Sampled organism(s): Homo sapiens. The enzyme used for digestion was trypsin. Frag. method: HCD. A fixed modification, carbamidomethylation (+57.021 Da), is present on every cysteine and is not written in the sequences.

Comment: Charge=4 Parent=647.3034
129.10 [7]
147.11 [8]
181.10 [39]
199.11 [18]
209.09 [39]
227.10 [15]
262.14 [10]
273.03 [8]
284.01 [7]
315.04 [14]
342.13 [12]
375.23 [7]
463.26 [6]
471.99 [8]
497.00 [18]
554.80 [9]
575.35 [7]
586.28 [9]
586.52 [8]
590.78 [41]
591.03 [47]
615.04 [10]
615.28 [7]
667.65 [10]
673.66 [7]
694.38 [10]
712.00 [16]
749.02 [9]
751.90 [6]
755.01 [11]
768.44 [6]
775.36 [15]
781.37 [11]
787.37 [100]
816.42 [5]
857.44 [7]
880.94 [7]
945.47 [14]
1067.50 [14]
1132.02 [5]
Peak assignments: 129.10 y1-H2O, 147.11 y1, 199.11 a2, 209.09 b2-H2O, 227.10 b2, 262.14 y2, 342.13 internal PED, 375.23 y3, 463.26 y12+++, 575.35 y5, 590.78 y20++++, 591.03 y20++++ iso1, 615.04 y21++++, 673.66 y17+++, 694.38 y12++, 712.00 y18+++, 751.90 y13++, 755.01 y19+++, 787.37 y20+++, 816.42 y14++, 880.94 y15++, 945.47 y16++, 1067.50 y18++, 1132.02 y19++
Plausible peptides: {"EPPEDEEEEDGREKENVTVLDK": "99%"}
PTMs: none
Calculated monoisotopic mass: 2585.1617 Da
Share of listed intensity explained: 69%
Protein match: Condensin-2 complex subunit G2 (NCAPG2, Q86XI2)
Neutral mass: 2585.184 Da